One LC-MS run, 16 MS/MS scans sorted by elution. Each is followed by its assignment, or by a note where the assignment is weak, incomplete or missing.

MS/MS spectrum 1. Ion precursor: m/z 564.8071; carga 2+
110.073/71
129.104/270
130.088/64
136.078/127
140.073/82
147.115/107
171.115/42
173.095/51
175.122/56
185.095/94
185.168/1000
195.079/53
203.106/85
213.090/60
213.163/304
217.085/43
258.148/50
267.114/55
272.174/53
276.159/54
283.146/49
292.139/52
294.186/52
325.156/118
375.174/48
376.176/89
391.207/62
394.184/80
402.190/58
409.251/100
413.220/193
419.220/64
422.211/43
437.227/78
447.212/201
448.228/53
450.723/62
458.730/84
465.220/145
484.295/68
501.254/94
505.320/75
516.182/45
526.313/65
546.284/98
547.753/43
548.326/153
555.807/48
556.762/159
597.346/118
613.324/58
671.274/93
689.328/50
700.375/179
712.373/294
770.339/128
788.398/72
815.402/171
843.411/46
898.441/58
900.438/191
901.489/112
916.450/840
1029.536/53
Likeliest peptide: VITDSETHVK - 0.99
Formula: C48H81N13O18; Monoisotopic mass: 1127.5823 Da; Residues the ladder does not order: S5-E6, T7-V9
What each peak is:
  185.168 a(2)
  916.450 y(8)
  213.163 b(2)
  129.104 y(1)-H2O
  700.375 y(6)
  815.402 y(7)
  147.115 y(1)
  458.730 y(8) 2+
  110.073 immonium H
  484.295 y(4)
  130.088 y(1)-NH3
  898.441 y(8)-H2O
  1029.536 y(9)
  555.807 p-H2O 2+

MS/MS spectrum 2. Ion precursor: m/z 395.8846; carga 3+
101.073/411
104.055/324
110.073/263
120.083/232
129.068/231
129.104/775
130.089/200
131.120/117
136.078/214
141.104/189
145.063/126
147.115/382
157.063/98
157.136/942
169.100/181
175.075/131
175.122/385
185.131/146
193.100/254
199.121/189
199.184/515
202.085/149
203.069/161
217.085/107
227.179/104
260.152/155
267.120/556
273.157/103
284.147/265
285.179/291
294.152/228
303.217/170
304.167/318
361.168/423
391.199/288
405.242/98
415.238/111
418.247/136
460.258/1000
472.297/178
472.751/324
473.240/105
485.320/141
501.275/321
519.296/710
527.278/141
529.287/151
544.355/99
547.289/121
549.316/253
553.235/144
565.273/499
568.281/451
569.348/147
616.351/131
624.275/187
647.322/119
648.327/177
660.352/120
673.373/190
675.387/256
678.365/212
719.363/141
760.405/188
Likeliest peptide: GALDT(-18.01)AGVTDRK - 0.85 / none of these - 0.15
Formula: C49H84N16O18; Monoisotopic mass: 1184.6149 Da; Residues the ladder does not order: G1-A2, T5-A6
What each peak is:
  129.104 y(1)-H2O
  519.296 y(4)
  568.281 b(7)
  101.073 a(2)
  147.115 y(1)
  472.751 y(9) 2+
  675.387 y(6)
  129.068 b(2)
  130.089 y(1)-NH3
  303.217 y(2)
  260.152 y(4) 2+
  418.247 y(3)
  415.238 y(8) 2+

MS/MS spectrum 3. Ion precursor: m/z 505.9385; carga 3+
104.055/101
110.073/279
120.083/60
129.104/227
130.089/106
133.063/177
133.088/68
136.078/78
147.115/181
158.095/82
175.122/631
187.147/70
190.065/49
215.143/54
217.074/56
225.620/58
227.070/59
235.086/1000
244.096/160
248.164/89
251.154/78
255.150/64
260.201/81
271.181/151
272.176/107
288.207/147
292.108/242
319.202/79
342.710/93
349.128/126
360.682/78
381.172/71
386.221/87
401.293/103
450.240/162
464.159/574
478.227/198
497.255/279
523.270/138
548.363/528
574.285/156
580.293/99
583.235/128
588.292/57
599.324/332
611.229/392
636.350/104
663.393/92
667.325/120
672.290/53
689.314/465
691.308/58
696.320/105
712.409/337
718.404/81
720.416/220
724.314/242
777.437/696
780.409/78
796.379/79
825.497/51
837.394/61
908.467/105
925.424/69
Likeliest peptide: DQLLHQLSNYQR via the M+1 peak - 0.99
Formula: C65H103N21O21; Monoisotopic mass: 1513.7637 Da; Organism: Carnobacterium divergens; Residues the ladder does not order: D1-Q2, N9-Q11
What each peak is:
  175.122 y(1)
  110.073 immonium H
  244.096 b(2)
  523.270 y(8) 2+
  667.325 y(5)
  908.467 y(7)
  636.350 y(10) 2+
  580.293 y(4)
  158.095 y(1)-NH3
  136.078 immonium Y
  780.409 y(6)
  227.070 b(2)-NH3

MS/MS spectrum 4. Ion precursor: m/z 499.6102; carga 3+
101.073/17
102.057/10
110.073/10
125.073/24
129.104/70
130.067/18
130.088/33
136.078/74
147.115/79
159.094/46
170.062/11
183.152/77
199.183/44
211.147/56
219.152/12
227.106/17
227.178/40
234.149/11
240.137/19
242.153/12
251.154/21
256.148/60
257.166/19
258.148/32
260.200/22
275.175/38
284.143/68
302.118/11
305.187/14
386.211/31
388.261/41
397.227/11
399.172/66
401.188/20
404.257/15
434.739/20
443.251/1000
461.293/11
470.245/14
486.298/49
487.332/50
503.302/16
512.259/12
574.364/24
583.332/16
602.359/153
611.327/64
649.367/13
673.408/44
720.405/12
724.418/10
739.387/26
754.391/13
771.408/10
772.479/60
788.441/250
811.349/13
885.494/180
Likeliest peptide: IHPLWEAYPELK via the M+1 peak - 0.90
Formula: C73H106N16O18; Monoisotopic mass: 1494.7871 Da; Residues the ladder does not order: I1-H2, P3-L4, W5-E6, P9-E10
What each peak is:
  147.115 y(1)
  136.078 immonium Y
  129.104 y(1)-H2O
  486.298 y(4)
  159.094 immonium W
  130.088 y(1)-NH3
  260.200 y(2)
  251.154 b(2)
  649.367 y(5)
  720.405 y(6)
  461.293 b(4)
  102.057 immonium E
  110.073 immonium H

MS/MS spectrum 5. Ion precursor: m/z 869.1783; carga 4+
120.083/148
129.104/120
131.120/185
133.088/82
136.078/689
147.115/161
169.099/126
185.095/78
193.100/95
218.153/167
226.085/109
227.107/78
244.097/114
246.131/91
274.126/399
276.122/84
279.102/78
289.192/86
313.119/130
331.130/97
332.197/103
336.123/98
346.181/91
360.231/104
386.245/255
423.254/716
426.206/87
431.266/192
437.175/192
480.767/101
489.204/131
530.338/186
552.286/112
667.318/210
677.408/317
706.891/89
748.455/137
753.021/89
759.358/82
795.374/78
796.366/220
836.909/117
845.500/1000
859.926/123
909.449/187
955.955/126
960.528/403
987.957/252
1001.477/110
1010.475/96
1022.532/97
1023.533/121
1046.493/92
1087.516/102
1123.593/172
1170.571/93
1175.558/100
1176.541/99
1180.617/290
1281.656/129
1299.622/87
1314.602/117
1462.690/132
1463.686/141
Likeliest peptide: ENSLDTGSKEDGGKLPEFDATTGYDPAFVAAAAK via the M+1 peak - 0.90
Formula: C151H230N38O56; Monoisotopic mass: 3471.6318 Da; Organism: Carnobacterium divergens; Residues the ladder does not order: E1-N2, L4-D19, A20-T21, P26-A27
What each peak is:
  845.500 y(9)
  423.254 y(9) 2+
  136.078 immonium Y
  960.528 y(10)
  677.408 y(7)
  1180.617 y(12)
  431.266 y(5)
  437.175 int(TGYD)
  530.338 y(6)
  1123.593 y(11)
  218.153 y(2)
  147.115 y(1)
  120.083 immonium F
  489.204 int(PEFD)
  313.119 b(3)-H2O
  1281.656 y(13)
  169.099 int(PA)
  129.104 y(1)-H2O
  1314.602 b(25) 2+
  244.097 b(2)
  1001.477 b(19)-H2O 2+
  226.085 b(2)-H2O
  360.231 y(4)
  1087.516 b(21)-H2O 2+
  480.767 y(10) 2+
  1175.558 b(23) 2+
  336.123 int(GYD)
  331.130 b(3)
  1010.475 b(19) 2+
  426.206 b(4)-H2O
  289.192 y(3)
  227.107 int(PE)
  279.102 int(YD)

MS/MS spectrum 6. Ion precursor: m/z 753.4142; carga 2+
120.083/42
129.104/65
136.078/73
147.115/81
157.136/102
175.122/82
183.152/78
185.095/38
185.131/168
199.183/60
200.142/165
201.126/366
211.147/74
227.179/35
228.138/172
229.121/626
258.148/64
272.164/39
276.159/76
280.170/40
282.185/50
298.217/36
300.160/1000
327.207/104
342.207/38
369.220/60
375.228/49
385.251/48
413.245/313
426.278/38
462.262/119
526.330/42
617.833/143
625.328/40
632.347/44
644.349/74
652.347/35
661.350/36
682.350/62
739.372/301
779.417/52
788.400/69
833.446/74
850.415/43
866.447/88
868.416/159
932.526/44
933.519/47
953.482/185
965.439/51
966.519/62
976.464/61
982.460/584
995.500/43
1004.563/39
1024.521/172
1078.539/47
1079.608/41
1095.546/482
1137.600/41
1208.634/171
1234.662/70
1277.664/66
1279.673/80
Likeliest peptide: IASPLASSFSGEALR - 0.99
Formula: C66H108N18O22; Monoisotopic mass: 1504.7886 Da; Residues the ladder does not order: I1-A2, S10-L14
What each peak is:
  953.482 y(9)
  1024.521 y(10)
  185.131 b(2)
  617.833 y(12) 2+
  157.136 a(2)
  866.447 y(8)
  175.122 y(1)
  1234.662 y(12)
  369.220 b(4)
  779.417 y(7)
  632.347 y(6)
  120.083 immonium F
  1137.600 y(11)
  272.164 b(3)
  661.350 y(13) 2+
  652.347 y(13)-H2O 2+

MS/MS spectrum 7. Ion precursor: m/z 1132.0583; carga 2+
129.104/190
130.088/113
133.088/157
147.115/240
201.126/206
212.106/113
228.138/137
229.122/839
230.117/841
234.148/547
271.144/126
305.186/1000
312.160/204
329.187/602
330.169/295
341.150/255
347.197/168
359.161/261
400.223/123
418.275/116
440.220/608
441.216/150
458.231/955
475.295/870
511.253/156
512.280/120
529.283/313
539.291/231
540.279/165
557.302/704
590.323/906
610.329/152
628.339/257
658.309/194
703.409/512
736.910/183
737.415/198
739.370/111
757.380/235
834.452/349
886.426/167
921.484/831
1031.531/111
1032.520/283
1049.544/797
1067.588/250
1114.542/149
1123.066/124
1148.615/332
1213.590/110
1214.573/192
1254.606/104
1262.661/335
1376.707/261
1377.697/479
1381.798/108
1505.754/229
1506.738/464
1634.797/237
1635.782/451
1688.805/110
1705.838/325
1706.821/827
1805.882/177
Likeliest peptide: VETQVAEEN(+0.98)NVQSMIDGLASK - 0.95
Formula: C93H155N25O38S; Monoisotopic mass: 2262.0686 Da; Organism: Carnobacterium divergens; Residues the ladder does not order: V1-E2
What each peak is:
  305.186 y(3)
  458.231 b(4)
  590.323 y(6)
  475.295 y(5)
  230.117 int(TQ)
  229.122 b(2)
  921.484 y(9)
  1706.821 y(16)
  1049.544 y(10)
  557.302 b(5)
  440.220 b(4)-H2O
  329.187 int(TQV)
  234.148 y(2)
  703.409 y(7)
  1377.697 y(13)
  1506.738 y(14)
  1635.782 y(15)
  834.452 y(8)
  1262.661 y(12)
  1148.615 y(11)
  330.169 b(3)
  1032.520 y(10)-NH3
  359.161 int(ETQ)
  628.339 b(6)
  341.150 int(ETQ-H2O)
  147.115 y(1)
  757.380 b(7)
  539.291 b(5)-H2O
  201.126 a(2)
  312.160 b(3)-H2O
  1214.573 b(11)
  129.104 y(1)-H2O
  1805.882 y(17)
  886.426 b(8)
  540.279 b(5)-NH3
  610.329 b(6)-H2O
  228.138 int(QV)
  400.223 int(TQVA)
  418.275 y(4)
  130.088 y(1)-NH3
  212.106 int(TQ-H2O)
  739.370 b(7)-H2O
  1031.531 y(10)-H2O
  1688.805 y(16)-H2O

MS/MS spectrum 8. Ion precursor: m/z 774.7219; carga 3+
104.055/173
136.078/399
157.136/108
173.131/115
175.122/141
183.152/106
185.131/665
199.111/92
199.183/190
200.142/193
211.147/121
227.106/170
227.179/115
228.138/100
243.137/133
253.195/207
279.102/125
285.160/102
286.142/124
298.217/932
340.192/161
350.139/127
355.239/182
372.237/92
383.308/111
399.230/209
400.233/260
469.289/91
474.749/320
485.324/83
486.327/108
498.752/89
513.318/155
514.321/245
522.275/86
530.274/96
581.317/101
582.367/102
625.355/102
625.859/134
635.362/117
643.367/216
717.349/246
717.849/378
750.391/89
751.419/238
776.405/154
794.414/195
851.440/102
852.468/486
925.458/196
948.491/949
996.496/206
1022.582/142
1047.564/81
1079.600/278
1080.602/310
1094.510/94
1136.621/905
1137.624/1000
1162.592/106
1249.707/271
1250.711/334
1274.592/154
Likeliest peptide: EHIELTAMAYDVPTDIAFER via the M+1 peak - 0.98
Formula: C103H157N25O34S; Monoisotopic mass: 2320.1045 Da; Organism: Carnobacterium divergens; Residues the ladder does not order: E1-A7, A17-E19
What each peak is:
  948.491 y(8)
  136.078 immonium Y
  474.749 y(8) 2+
  996.496 b(9)
  925.458 b(8)
  794.414 b(7)
  104.055 immonium M
  776.405 b(7)-H2O
  1274.592 b(11)
  175.122 y(1)
  350.139 int(AYD)
  635.362 y(5)
  1162.592 y(10)
  851.440 y(7)
  750.391 y(6)
  498.752 b(9) 2+
  522.275 y(4)
  1047.564 y(9)

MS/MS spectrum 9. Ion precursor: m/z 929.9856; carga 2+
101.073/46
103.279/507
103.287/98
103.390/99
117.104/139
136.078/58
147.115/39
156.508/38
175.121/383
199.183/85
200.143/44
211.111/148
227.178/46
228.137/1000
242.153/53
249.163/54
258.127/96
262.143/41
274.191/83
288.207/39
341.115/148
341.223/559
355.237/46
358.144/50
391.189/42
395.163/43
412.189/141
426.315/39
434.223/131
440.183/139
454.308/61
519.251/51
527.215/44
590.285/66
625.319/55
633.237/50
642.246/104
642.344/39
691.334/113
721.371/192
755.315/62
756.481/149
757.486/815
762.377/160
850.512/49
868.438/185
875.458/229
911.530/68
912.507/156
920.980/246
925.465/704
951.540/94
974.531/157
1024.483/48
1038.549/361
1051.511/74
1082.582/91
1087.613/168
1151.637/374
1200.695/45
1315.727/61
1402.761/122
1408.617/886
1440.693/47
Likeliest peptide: QN(+0.98)NVSDILVLATAQEDK - 0.55 / QNN(+0.98)VSDILVLATAQEDK - 0.45
The peaks do not settle the modification site.
Organism: Carnobacterium divergens
What each peak is under the best match:
  920.980 p-H2O 2+
  875.458 y(8)
  1087.613 y(10)
  762.377 y(7)
  974.531 y(9)
  341.115 b(3)-NH3
  440.183 b(4)-NH3
  1402.761 y(13)
  691.334 y(6)
  642.246 b(6)-NH3
  590.285 y(5)
  1315.727 y(12)
  519.251 y(4)
  358.144 b(3)
  101.073 a(1)
  1200.695 y(11)
  527.215 b(5)-NH3
  391.189 y(3)
  262.143 y(2)
  147.115 y(1)

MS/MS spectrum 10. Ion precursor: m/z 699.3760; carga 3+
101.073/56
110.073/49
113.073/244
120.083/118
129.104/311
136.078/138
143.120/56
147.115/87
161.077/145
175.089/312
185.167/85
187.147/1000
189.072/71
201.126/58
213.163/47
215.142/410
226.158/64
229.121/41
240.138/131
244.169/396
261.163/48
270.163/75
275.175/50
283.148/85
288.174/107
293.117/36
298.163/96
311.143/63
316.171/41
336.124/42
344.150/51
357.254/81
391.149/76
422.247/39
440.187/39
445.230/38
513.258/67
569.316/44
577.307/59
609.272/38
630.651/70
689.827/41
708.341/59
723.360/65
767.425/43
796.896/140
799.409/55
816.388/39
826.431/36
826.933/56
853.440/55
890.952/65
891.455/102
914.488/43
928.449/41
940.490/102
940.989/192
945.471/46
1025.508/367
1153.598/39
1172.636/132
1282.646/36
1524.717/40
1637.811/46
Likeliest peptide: TLVEDLNHPDLFEVDLPK via the M+2 peak - 0.90
Formula: C95H148N22O31; Monoisotopic mass: 2093.0681 Da; Organism: Carnobacterium divergens; Residues the ladder does not order: T1-L2, D5-H8, P9-D15
What each peak is:
  187.147 a(2)
  215.142 b(2)
  244.169 y(2)
  129.104 y(1)-H2O
  940.989 y(16) 2+ M+1
  1172.636 y(10)
  120.083 immonium F
  891.455 y(15) 2+ M+1
  940.490 y(16) 2+
  147.115 y(1)
  357.254 y(3)
  890.952 y(15) 2+
  226.158 y(2)-H2O
  826.933 y(14) 2+ M+1
  344.150 int(VED)
  110.073 immonium H
  826.431 y(14) 2+

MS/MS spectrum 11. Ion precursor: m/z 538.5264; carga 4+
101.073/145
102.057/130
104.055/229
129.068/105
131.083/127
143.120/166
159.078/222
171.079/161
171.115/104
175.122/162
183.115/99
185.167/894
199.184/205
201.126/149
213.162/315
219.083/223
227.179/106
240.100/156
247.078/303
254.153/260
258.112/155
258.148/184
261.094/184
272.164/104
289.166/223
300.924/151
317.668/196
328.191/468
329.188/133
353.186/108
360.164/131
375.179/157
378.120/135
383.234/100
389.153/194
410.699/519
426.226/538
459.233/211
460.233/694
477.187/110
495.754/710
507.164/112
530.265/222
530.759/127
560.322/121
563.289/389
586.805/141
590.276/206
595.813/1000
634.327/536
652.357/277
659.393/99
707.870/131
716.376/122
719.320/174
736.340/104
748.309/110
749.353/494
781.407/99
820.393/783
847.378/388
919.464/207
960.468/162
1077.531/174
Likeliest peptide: VIDMMEQILSAVADAHHNR via the M+1 peak - 0.99
Formula: C90H148N28O29S2; Monoisotopic mass: 2149.0408 Da; Residues the ladder does not order: V1-I2
What each peak is:
  595.813 y(11) 2+
  185.167 a(2)
  820.393 y(7)
  495.754 y(9) 2+
  460.233 y(8) 2+
  426.226 y(3)
  634.327 y(5)
  410.699 y(7) 2+
  749.353 y(6)
  328.191 b(3)
  563.289 y(4)
  847.378 b(7)
  213.162 b(2)
  247.078 int(DM)
  652.357 y(12) 2+
  254.153 int(LSA-H2O)
  104.055 immonium M
  289.166 y(2)
  219.083 int(DM-CO)
  159.078 int(SA)
  530.265 y(10)-H2O 2+
  459.233 b(4)
  919.464 y(8)
  590.276 b(5)
  199.184 int(IL-CO)
  317.668 y(5) 2+
  389.153 int(MEQ)
  261.094 int(ME)
  258.148 int(SAV)
  1077.531 y(10)
  719.320 b(6)
  143.120 int(AV-CO)
  175.122 y(1)
  960.468 b(8)
  375.179 y(6) 2+
  240.100 int(EQ-H2O)
  258.112 int(EQ)
  201.126 int(LS)
  101.073 immonium Q
  586.805 y(11)-H2O 2+
  378.120 int(DMM)
  329.188 int(SAVA)
  360.164 int(IDM)
  707.870 y(13)-NH3 2+
  102.057 immonium E
  131.083 int(SA-CO)
  530.759 y(10)-NH3 2+
  507.164 int(DMME)
  227.179 int(IL)
  171.115 int(AV)
  272.164 int(LSA)
  183.115 int(LS-H2O)

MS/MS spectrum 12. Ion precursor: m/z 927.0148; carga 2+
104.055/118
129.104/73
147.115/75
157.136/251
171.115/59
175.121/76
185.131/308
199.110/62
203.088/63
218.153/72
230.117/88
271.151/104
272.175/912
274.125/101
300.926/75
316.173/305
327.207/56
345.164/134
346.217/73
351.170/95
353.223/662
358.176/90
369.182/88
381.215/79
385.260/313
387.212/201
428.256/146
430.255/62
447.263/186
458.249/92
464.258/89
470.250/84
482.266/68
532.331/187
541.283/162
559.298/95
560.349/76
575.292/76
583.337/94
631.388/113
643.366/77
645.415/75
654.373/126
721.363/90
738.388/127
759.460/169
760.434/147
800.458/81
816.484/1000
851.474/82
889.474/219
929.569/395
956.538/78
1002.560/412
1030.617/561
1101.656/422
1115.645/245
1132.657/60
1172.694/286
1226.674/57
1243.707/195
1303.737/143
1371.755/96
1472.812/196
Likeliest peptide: ID(-18.01)GITQQILEEALTQAK - 0.85 / none of these - 0.15
Formula: C81H137N21O28; Monoisotopic mass: 1851.9942 Da; Residues the ladder does not order: I1-I4
What each peak is:
  353.223 a(4)
  1002.560 y(9)
  1115.645 y(10)
  889.474 y(8)
  1472.812 y(13)
  1243.707 y(11)
  447.263 y(4)
  760.434 y(7)
  738.388 b(7)
  631.388 y(6)
  1371.755 y(12)
  358.176 int(TQQ)
  721.363 b(7)-NH3
  464.258 b(5)-H2O
  369.182 int(D(-18.01)GIT)
  851.474 b(8)
  381.215 b(4)
  560.349 y(5)
  147.115 y(1)
  129.104 y(1)-H2O
  346.217 y(3)
  218.153 y(2)
  482.266 b(5)
  1226.674 y(11)-NH3

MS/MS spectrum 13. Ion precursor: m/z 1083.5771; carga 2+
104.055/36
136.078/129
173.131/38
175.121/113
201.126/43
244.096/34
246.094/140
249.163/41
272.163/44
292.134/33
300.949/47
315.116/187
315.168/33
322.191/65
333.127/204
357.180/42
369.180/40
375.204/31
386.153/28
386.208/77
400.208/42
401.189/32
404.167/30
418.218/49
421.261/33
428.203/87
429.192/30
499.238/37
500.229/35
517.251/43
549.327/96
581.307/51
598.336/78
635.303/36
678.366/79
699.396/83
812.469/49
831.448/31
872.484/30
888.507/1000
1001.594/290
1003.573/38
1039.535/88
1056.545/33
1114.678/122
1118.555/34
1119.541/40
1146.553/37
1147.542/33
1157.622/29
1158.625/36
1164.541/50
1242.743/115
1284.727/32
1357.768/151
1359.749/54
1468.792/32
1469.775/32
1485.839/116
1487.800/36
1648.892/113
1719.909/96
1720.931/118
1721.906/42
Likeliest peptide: MNSIAYQDQILPIEQVFR via the M+1 peak - 0.50 / MNSIAYQDQLLPIEQVFR via the M+1 peak - 0.50
Mass alone cannot separate the I and L versions.
What each peak is under the best match:
  888.507 y(7)
  1001.594 y(8)
  333.127 b(3)
  315.116 b(3)-H2O
  1357.768 y(11)
  246.094 b(2)
  136.078 immonium Y
  1114.678 y(9)
  1485.839 y(12)
  1242.743 y(10)
  175.121 y(1)
  1648.892 y(13)
  549.327 y(9)-NH3 2+
  428.203 b(4)-H2O
  678.366 y(5)
  386.208 int(NSIA)
  322.191 y(2)
  1164.541 b(10)
  272.163 int(SIA)
  201.126 int(SI)
  517.251 b(5)
  357.180 int(DQI)
  173.131 int(SI-CO)
  499.238 b(5)-H2O
  104.055 immonium M
  500.229 b(5)-NH3
  244.096 int(QD)
  315.168 int(NSI)
  421.261 y(3)
  292.134 int(YQ)
  1468.792 y(12)-NH3
  1469.775 b(13)-H2O

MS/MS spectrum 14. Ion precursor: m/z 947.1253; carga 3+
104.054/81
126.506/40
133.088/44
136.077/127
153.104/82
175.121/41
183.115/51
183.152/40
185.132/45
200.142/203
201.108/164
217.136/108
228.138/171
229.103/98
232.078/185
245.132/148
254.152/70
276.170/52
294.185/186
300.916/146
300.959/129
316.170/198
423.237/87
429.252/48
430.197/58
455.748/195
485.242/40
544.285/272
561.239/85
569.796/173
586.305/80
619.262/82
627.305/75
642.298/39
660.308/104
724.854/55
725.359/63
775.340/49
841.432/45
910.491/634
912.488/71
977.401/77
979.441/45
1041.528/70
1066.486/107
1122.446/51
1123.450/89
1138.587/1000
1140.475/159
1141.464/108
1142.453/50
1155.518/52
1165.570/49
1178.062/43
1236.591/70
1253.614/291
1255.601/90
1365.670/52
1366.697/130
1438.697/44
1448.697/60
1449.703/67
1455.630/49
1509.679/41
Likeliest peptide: NLSDMVDSDYP(+15.99)FAIDPMPNLYFTR via the M+2 peak - 0.90
Formula: C127H185N29O41S2; Monoisotopic mass: 2836.2724 Da; Organism: Carnobacterium divergens; Residues the ladder does not order: N1-L2, S3-D4, S8-D9, P11-A13, P18-L20
What each peak is:
  1138.587 y(9)
  910.491 y(7)
  1253.614 y(10)
  200.142 a(2)
  455.748 y(7) 2+
  569.796 y(9) 2+
  228.138 b(2)
  201.108 int(PM-CO)
  1140.475 b(10)
  1366.697 y(11)
  136.077 immonium Y
  660.308 b(6)
  229.103 int(PM)
  1123.450 b(10)-NH3
  423.237 y(3)
  561.239 b(5)
  104.054 immonium M
  586.305 y(4)
  977.401 b(9)
  627.305 y(10) 2+
  1236.591 y(10)-NH3
  1041.528 y(8)
  430.197 b(4)
  276.170 y(2)
  1122.446 b(10)-H2O
  775.340 b(7)
  185.132 int(AI)
  175.121 y(1)
  642.298 b(6)-H2O

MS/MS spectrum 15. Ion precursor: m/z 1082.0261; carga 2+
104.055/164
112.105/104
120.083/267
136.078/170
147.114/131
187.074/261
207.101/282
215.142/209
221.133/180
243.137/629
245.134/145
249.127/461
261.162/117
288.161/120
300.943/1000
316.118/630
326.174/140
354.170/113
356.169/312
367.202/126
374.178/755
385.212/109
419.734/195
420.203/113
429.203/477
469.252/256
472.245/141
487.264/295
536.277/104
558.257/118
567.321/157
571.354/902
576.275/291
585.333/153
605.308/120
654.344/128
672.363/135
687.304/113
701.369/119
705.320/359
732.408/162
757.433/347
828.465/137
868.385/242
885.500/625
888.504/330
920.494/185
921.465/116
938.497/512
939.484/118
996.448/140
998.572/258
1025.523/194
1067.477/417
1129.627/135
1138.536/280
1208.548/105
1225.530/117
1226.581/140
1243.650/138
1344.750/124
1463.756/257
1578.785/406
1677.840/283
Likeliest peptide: DAELFEYQAASPSLSSLFTS - 0.99
Formula: C97H143N21O35; Monoisotopic mass: 2162.0055 Da; Organism: Carnobacterium divergens; Residues the ladder does not order: D1-A2, P12-L17, T19-S20
What each peak is:
  316.118 b(3)
  938.497 y(9)
  429.203 b(4)
  1067.477 b(9)
  705.320 b(6)
  576.275 b(5)
  207.101 y(2)
  120.083 immonium F
  187.074 b(2)
  868.385 b(7)
  1025.523 y(10)
  920.494 y(9)-H2O
  136.078 immonium Y
  585.333 int(PSLSSL)
  472.245 int(PSLSS)
  996.448 b(8)
  288.161 int(SLS)
  354.170 y(3)
  687.304 b(6)-H2O
  385.212 int(SPSL)
  536.277 y(5)-H2O

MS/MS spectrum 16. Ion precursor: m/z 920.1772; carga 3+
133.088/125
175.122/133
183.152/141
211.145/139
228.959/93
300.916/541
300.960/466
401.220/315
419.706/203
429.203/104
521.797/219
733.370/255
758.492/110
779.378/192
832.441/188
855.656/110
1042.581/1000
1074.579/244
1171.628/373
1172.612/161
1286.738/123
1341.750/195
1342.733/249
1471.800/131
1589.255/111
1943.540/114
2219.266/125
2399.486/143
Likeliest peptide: EKGFMSVPVVLVEGIEPIVGFQPER via the M+2 peak - 0.90
Formula: C127H202N30O36S; Monoisotopic mass: 2755.4619 Da; Organism: Carnobacterium divergens; Residues the ladder does not order: E1-V7, P8-V10, L11-V12, G14-I15, P17-I18, G20-Q22, P23-E24
What each peak is:
  1042.581 y(9)
  1171.628 y(10)
  401.220 y(3)
  733.370 y(6)
  1074.579 b(10)
  521.797 y(9) 2+
  1341.750 y(12)
  779.378 b(7)
  832.441 y(7)
  183.152 int(PI-CO)
  211.145 int(PI)
  175.122 y(1)
  1286.738 b(12)
  429.203 int(EGIE)

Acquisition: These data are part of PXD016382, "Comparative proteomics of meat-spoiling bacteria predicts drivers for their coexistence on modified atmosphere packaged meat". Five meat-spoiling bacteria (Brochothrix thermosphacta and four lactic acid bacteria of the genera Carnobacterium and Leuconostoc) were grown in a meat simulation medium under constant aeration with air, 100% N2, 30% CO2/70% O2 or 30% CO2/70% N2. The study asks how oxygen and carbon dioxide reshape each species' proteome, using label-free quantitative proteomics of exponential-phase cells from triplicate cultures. Sample details: material: bacterial cells; medium: meat simulation medium; time: exponential growth phase. Proteins were cut into peptides with trypsin. The instrument in this experiment was Q Exactive HF-X; ions were fragmented by HCD.